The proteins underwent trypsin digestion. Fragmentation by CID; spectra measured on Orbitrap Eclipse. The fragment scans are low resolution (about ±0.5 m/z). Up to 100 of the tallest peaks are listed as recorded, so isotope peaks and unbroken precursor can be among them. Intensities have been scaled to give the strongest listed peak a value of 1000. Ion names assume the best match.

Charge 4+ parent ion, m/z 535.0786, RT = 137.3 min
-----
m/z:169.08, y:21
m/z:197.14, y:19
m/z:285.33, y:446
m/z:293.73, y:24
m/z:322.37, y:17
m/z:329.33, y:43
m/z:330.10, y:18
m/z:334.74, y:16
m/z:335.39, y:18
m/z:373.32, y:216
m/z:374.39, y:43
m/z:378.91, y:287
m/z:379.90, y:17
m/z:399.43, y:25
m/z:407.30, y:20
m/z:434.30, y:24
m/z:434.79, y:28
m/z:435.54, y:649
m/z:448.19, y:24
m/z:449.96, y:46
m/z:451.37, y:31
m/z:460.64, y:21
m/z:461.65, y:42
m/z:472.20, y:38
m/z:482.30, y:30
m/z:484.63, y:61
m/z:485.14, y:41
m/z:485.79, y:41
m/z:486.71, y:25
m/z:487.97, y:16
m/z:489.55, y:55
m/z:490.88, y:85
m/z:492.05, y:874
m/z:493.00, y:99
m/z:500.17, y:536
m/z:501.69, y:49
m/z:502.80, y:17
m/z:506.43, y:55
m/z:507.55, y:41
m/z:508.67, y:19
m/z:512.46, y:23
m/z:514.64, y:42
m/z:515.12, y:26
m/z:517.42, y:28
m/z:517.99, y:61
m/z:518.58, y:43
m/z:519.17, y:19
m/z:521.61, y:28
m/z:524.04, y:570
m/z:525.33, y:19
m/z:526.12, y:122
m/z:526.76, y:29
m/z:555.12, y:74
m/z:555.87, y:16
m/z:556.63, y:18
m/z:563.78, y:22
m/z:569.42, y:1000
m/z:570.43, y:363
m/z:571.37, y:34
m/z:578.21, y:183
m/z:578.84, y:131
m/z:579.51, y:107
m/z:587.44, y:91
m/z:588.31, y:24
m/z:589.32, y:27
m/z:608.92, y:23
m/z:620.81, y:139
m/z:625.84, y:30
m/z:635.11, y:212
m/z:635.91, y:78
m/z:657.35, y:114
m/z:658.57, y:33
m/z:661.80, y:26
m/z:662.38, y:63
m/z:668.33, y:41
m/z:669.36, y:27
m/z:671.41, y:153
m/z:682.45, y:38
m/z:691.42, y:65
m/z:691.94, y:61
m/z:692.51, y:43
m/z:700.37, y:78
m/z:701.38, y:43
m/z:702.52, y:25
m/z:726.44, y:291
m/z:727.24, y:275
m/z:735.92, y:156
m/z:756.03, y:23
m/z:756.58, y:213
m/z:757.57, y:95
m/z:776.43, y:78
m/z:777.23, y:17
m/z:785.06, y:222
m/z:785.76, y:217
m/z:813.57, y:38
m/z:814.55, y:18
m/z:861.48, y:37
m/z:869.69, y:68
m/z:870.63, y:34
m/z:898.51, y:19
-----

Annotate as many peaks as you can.
| m/z | ion |
|---|---|
| 373.32 | y3 +PTR |
| 569.42 | y5 +PV |
| 285.33 | y5^2 |
| 578.21 | y11^2 |
| 635.11 | y12^2 +L |
| 489.55 | b2 +[TMTpro]-LA |
| 657.35 | b4 +PA |
| 756.58 | b5 +V |
| 378.91 | b5^2 |
| 869.69 | b6 +L |
| 435.54 | b6^2 |
| 492.05 | b7^2 +L |
| 620.81 | b10^2 +SGL |
| 671.41 | b11^2 +T |
| 735.92 | b12^2 +E |
| 785.06 | b13^2 +V |
| 726.44 | b12-H2O^2 |
| 374.39 | y3 isotope |
| 570.43 | y5 isotope |
| 757.57 | b5 isotope |
| 870.63 | b6 isotope |

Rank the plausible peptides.
[TMTpro]-LAPAVLLSGLTEVPVPTR (prob. 0.99)

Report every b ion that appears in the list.
b2, b4, b5, b6, b7, b10, b11, b12 and b13.